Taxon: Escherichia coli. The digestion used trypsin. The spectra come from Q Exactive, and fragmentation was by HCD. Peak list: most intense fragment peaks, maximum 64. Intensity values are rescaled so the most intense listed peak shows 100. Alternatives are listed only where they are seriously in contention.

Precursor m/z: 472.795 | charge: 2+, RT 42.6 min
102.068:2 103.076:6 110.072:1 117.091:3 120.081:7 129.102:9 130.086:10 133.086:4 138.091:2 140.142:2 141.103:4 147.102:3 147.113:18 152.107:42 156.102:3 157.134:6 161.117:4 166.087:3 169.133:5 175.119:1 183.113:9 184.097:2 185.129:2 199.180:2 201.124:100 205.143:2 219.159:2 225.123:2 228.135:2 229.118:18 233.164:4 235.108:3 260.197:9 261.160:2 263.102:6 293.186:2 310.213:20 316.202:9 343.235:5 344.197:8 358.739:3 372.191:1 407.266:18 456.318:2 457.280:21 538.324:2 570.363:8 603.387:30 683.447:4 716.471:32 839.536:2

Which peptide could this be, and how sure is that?
#1 DLLK(cr)FLK, probability 0.99

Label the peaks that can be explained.
120.081 imm F, 129.102 y1-H2O, 130.086 y1-NH3, 147.113 y1, 201.124 a2, 229.118 b2, 233.164 internal-FL-CO, 260.197 y2, 261.160 internal-FL, 310.213 internal-LK(cr), 316.202 internal-K(cr)F-CO, 344.197 internal-K(cr)F, 358.739 y5^2+, 407.266 y3, 457.280 internal-LK(cr)F, 538.324 b4, 570.363 internal-LLK(cr)F, 603.387 y4, 716.471 y5

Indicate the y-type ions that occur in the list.
y1, y2, y3, y4 and y5.

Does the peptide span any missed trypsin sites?
Missed sites: 0.

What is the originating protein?
DNA-directed RNA polymerase subunit beta' (rpoC, P0A8T8), residues 3 to 9.